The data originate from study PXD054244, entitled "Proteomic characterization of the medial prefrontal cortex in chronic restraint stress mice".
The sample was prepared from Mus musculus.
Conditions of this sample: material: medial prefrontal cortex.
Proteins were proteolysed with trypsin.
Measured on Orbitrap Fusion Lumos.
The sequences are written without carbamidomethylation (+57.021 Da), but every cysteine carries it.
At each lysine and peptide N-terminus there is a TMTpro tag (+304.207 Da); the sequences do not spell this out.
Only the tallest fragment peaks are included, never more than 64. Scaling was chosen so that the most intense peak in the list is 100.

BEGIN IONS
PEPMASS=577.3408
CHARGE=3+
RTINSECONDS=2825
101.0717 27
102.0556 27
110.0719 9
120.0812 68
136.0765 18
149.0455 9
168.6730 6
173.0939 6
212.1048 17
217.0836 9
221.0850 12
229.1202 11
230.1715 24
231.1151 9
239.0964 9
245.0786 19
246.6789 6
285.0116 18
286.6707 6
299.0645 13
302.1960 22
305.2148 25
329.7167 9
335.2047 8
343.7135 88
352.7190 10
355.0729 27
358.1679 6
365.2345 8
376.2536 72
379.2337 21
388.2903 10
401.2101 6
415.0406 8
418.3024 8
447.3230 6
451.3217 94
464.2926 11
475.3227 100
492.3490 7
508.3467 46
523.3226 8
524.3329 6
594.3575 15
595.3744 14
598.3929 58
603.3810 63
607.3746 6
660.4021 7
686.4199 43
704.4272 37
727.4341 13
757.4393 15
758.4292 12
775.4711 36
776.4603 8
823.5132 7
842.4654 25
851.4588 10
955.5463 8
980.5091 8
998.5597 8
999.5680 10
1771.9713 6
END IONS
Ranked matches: {"AVQTALDEFK": "99%"}
Mods: only the fixed ones
Formula: C66[13C]14H130N14[15N]4O23
Intensity explained: 56%
Cleavages seen: 9 of 9
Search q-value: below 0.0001
From protein: RB1-inducible coiled-coil protein 1 (Rb1cc1, Q9ESK9)
Observed mass: 1729.001 Da
Residues the ladder does not order: none
Ions assigned: 451.3217 is y1 | 598.3929 is y2 | 727.4341 is y3 | 842.4654 is y4 | 955.5463 is y5 | 376.2536 is b1 | 475.3227 is b2 | 603.3810 is b3 | 704.4272 is b4 | 775.4711 is b5 | 686.4199 is b4-H2O | 447.3230 is a2 | 173.0939 is int TA | 217.0836 is int DE-CO | 229.1202 is int LD | 245.0786 is int DE | 101.0717 is imm. Q | 102.0556 is imm. E | 120.0812 is imm. F | 305.2148 is tag ion